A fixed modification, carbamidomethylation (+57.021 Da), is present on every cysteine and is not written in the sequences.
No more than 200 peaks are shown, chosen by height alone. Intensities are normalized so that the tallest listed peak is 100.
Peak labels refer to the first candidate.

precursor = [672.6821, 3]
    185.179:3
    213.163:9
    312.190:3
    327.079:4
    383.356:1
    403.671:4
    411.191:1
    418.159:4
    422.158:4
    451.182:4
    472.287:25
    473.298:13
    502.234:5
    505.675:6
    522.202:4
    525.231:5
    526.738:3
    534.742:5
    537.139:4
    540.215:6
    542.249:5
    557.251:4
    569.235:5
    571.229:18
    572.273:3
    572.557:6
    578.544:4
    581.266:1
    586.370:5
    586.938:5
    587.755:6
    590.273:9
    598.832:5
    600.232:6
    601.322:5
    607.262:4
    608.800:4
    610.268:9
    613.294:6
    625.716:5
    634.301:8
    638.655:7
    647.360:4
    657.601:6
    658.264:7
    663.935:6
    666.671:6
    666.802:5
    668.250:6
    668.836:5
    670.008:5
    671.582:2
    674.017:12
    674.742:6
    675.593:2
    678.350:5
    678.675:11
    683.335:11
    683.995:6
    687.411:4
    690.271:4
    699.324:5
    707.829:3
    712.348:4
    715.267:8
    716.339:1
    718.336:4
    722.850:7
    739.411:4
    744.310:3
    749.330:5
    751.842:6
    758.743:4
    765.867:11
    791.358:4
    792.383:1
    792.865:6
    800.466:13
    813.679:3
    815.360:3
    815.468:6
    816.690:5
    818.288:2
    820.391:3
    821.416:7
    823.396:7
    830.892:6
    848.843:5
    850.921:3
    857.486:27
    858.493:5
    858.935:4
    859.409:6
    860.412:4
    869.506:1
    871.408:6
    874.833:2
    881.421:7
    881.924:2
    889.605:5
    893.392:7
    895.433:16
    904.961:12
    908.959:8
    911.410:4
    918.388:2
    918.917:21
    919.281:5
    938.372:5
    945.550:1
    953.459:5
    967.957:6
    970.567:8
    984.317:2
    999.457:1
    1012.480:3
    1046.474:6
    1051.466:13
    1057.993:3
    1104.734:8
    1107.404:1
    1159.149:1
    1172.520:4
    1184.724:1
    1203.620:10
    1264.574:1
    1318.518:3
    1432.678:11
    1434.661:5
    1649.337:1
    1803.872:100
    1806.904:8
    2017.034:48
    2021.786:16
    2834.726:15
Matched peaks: y4 = 472.287 | y7 +NTL = 800.466 | y8 +G = 857.486 | y9 +I = 970.567 | y11^2 +PE = 598.832 | y16^2 = 858.935 | y17 +S = 1803.872 | b2 +LV = 213.163 | b8 = 820.391 | b10 +PE = 1046.474 | y15-18^2 = 821.416 | a8 = 792.383 | parent-18^3 = 666.671 | int TLP = 312.190 | int PE[+21.9819]SQPE = 690.271 | y8 isotope = 858.493
Proposed sequence: LVSGPESQPEIGNTLPLSR with a sodium ion in place of a proton (+21.982 Da); the site is not settled, 0.40

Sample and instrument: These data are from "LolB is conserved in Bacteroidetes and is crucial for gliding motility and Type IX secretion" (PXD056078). In terms of species, the sample is from Flavobacterium johnsoniae. Enzymatic digestion was performed using trypsin. Instrument = timsTOF Pro.